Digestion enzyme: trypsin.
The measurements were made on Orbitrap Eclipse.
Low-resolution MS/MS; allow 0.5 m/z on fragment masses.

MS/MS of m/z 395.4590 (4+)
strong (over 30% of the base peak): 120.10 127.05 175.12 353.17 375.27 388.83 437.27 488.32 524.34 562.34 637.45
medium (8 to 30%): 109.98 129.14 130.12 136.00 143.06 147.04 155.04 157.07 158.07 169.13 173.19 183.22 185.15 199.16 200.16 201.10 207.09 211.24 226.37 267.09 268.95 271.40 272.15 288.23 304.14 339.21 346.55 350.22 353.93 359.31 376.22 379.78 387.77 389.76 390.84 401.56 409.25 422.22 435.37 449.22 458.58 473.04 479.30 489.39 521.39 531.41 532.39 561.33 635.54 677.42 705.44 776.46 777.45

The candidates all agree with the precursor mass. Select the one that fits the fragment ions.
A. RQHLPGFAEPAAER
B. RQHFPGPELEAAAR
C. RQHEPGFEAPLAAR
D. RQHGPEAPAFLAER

Pick D, RQHGPEAPAFLAER. Tally of matched b and y ions: 8 for A, 7 for B, 7 for C and 17 for D.

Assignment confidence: 0.99
Fragment ions:
175.12	y1
304.14	y2
375.27	y3
488.32	y4
635.54	y5
422.22	b3
479.30	b4
705.44	b6
353.17	b6++
776.46	b7
388.83	b7++
437.27	b8++
473.04	b9++
129.14	a1
109.98	immonium H
120.10	immonium F
376.22	y3 M+1
489.39	y4 M+1